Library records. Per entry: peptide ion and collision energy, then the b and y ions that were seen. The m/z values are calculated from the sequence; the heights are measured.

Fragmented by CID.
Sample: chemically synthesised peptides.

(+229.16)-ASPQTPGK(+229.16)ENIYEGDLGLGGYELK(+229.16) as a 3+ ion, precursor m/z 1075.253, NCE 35
376.28 6 y1
388.24 11 b2
489.36 9 y2
613.35 10 b4
618.40 5 y3
677.89 5 b9 2+
714.40 11 b5
734.91 12 b10 2+
781.47 3 y4
791.45 14 b11 2+
811.45 1 b6
821.93 1 y13 2+
838.49 9 y5
868.47 2 b7
872.99 17 b12 2+
878.47 2 y14 2+
895.51 23 y6
937.51 31 b13 2+
966.02 5 b14 2+
1000.01 2 y16 2+
1008.59 9 y7
1023.53 100 b15 2+
1065.61 13 y8
1080.07 3 b16 2+
1108.58 15 b17 2+
1165.13 21 b18 2+
1178.70 37 y9
1193.64 7 b19 2+
1207.15 2 y18 2+
1222.15 6 b20 2+
1255.68 29 y19 2+
1293.73 6 y10
1303.68 5 b21 2+
1306.20 4 y20 2+
1350.75 15 y11
1354.77 3 b9
1368.20 13 b22 2+
1370.23 2 y21 2+
1418.76 20 y22 2+
1424.74 10 b23 2+
1462.28 15 y23 2+
1479.79 6 y12
1581.90 2 b11
1642.85 8 y13
1755.94 1 y14
1869.98 1 y15
1874.01 1 b13
1999.02 1 y16

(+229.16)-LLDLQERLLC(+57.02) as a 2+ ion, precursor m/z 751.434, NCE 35
292.13 2 y2
343.25 13 b1
456.34 13 b2
549.33 24 b7 2+
561.32 14 y4
571.37 100 b3
580.31 1 y9 2+
605.87 25 b8 2+
662.41 75 b9 2+
684.45 12 b4
690.36 8 y5
812.51 14 b5
818.42 4 y6
931.50 92 y7
941.55 14 b6
1046.53 17 y8
1159.61 19 y9
1210.74 2 b8
1323.82 3 b9

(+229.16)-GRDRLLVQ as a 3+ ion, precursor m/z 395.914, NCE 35
147.08 10 y1
222.15 13 b2 2+
246.14 5 y2
279.66 100 b3 2+
287.19 3 b1
314.71 78 y5 2+
357.71 30 b4 2+
359.23 11 y3
372.22 5 y6 2+
414.26 5 b5 2+
443.29 3 b2
450.27 5 y7 2+
470.80 35 b6 2+
472.31 3 y4
520.33 57 b7 2+
558.32 3 b3
628.41 30 y5
743.44 2 y6

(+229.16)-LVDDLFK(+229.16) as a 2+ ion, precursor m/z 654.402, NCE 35
343.25 29 b1
376.28 25 y1
442.32 20 b2
523.34 22 y2
557.35 97 b3
636.43 100 y3
672.38 94 b4
751.46 88 y4
785.46 15 b5
866.48 33 y5
932.53 16 b6
965.55 41 y6

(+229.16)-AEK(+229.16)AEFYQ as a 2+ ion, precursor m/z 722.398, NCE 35
301.21 3 b1
310.14 3 y2
430.25 18 b2
494.30 50 b5 2+
567.83 53 b6 2+
649.36 100 b7 2+
657.29 8 y5
787.51 4 b3
858.54 3 b4
987.59 8 b5
1014.55 7 y6
1134.66 7 b6
1143.59 5 y7
1297.72 5 b7

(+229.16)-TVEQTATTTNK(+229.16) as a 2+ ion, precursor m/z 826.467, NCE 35
331.22 43 b1
376.28 40 y1
430.29 45 b2
432.75 1 y6 2+
490.32 31 y2
547.31 3 y8 2+
559.33 100 b3
591.37 55 y3
611.83 3 y9 2+
661.36 2 y10 2+
687.39 65 b4
692.41 59 y4
788.44 51 b5
793.46 91 y5
859.47 42 b6
864.50 67 y6
960.52 40 b7
965.55 74 y7
1061.57 14 b8
1093.61 70 y8
1162.62 10 b9
1222.65 56 y9
1276.66 14 b10
1321.72 36 y10

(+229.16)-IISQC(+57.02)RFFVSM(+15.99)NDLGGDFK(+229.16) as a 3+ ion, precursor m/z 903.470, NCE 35
343.25 19 b1
376.28 14 y1
456.34 14 b2
490.77 5 y7 2+
494.28 10 b6 2+
523.34 100 y2
543.37 5 b3
638.37 5 y3
641.35 19 b8 2+
671.43 5 b4
690.89 10 b9 2+
695.39 14 y4
734.40 14 b10 2+
752.41 43 y5
831.46 5 b5
861.42 10 y13 2+
864.94 5 b12 2+
865.50 90 y6
922.46 86 b13 2+
979.00 24 b14 2+
980.53 19 y7
987.56 5 b6
1007.51 10 b15 2+
1093.53 81 b17 2+
1094.57 62 y8
1127.04 38 y17 2+
1183.58 33 y18 2+
1241.60 5 y9
1380.77 10 b9

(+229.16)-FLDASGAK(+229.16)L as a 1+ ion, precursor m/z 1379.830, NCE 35
489.36 10 y2
490.32 4 b2
560.40 5 y3
605.35 41 b3
617.42 12 y4
676.39 9 b4
704.45 14 y5
763.42 9 b5
775.49 79 y6
820.44 13 b6
890.51 15 y7
891.48 21 b7
1003.60 17 y8
1248.74 100 b8

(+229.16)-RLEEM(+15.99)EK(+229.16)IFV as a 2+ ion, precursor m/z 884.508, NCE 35
386.27 18 b1
499.36 7 b2
517.26 2 b6 2+
570.81 3 y7 2+
628.40 62 b3
691.88 1 y9 2+
695.89 88 b7 2+
735.50 71 y4
752.43 100 b8 2+
757.44 79 b4
825.97 100 b9 2+
864.54 22 y5
904.48 4 b5
1011.57 39 y6
1033.52 36 b6
1140.62 26 y7
1269.66 4 y8
1382.74 14 y9
1390.78 2 b7
1503.86 1 b8

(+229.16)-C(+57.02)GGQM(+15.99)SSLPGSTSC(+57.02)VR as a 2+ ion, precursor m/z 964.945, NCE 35
390.20 8 b1
434.22 2 y3
447.22 3 b2
504.24 5 b3
521.25 7 y4
532.26 3 y10 2+
575.78 1 y11 2+
622.30 4 y5
632.30 14 b4
709.33 3 y6
713.33 3 y13 2+
766.35 6 y7
779.34 4 b5
863.40 100 y8
866.37 5 b6
953.40 4 b7
976.49 11 y9
1063.52 11 y10
1066.49 38 b8
1150.55 14 y11
1220.56 1 b10
1297.59 3 y12
1307.59 2 b11
1408.64 2 b12
1482.67 1 y14
1539.69 5 y15
1655.70 1 b14
1754.77 3 b15

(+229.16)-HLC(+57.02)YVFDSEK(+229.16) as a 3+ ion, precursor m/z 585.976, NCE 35
296.68 1 y3 2+
320.68 8 b3 2+
354.19 1 y4 2+
367.23 3 b1
376.28 56 y1
402.21 43 b4 2+
427.73 19 y5 2+
451.74 100 b5 2+
477.26 4 y6 2+
480.31 6 b2
505.32 31 y2
525.28 60 b6 2+
558.79 5 y7 2+
592.35 24 y3
626.31 38 b8 2+
640.34 7 b3
690.83 62 b9 2+
707.38 41 y4
803.41 13 b4
854.45 34 y5
902.48 24 b5
953.51 2 y6
1049.54 2 b6
1164.57 1 b7

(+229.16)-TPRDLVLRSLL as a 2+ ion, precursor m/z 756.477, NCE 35
331.22 5 b1
332.22 1 y3
350.74 3 y6 2+
456.28 3 b6 2+
488.32 3 y4
512.82 1 b7 2+
542.85 3 y9 2+
584.37 11 b3
590.87 33 b8 2+
591.37 9 y10 2+
601.40 7 y5
634.39 12 b9 2+
690.93 36 b10 2+
699.40 100 b4
700.47 55 y6
813.56 56 y7
911.55 7 b6
928.58 13 y8
1024.64 5 b7
1181.74 4 y10

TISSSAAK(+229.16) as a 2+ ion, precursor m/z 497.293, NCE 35
215.14 20 b2
302.17 8 b3
303.19 4 y4 2+
376.28 61 y1
389.20 5 b4
390.23 32 y6 2+
446.77 8 y7 2+
447.31 100 y2
476.24 20 b5
518.35 39 y3
547.27 32 b6
605.38 15 y4
618.31 17 b7
692.41 15 y5
779.45 58 y6